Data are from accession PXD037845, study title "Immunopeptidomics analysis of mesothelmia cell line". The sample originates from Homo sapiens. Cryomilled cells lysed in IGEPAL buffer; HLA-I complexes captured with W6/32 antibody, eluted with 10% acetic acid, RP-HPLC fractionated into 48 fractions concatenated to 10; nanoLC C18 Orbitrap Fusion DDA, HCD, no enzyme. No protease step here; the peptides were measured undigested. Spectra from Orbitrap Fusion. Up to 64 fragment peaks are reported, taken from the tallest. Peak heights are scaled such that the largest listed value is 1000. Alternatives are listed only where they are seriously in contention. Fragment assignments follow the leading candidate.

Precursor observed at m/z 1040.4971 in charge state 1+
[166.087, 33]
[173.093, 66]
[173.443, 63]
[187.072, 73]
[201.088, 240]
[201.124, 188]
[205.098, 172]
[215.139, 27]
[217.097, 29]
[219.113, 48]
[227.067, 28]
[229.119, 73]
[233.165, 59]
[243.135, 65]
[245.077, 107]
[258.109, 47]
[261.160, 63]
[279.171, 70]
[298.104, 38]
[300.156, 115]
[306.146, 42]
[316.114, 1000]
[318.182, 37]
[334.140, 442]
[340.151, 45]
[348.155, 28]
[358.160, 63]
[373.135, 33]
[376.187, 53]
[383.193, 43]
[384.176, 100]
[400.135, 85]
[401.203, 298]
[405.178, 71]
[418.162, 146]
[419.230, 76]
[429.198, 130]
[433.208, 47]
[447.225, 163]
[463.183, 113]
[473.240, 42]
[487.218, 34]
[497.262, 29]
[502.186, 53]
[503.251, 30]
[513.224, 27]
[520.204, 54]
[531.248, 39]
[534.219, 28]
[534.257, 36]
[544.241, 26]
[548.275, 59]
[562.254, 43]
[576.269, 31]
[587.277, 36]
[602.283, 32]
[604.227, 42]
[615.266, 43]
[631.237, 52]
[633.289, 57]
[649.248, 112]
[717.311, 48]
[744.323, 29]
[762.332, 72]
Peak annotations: y1+ (166.087), y2+ (279.171), b2+ (201.088), b3+ (316.114), b4+ (429.198), b5+ (576.269), b6+ (633.289), b7+ (762.332), y2-H2O+ (261.160), y4-H2O+ (447.225), b7-H2O+ (744.323), a2+ (173.093), a4+ (401.203), a5+ (548.275), internal-GEL (300.156), internal-IFG (318.182), internal-FGE (334.140), internal-EDI-H2O (340.151), internal-EDI (358.160), internal-DIF (376.187), internal-DIFG (433.208)
ID: AEDIFGELF
Est. probability: 98%
Alternative assignments: none
Elemental formula: C49H69N9O16; Calculated monoisotopic mass: 1039.4862 Da; Mass error: +3.5 ppm; Explained intensity: 55%; Cleavages seen: 7 of 8; Stretches of unproven order: A1-E2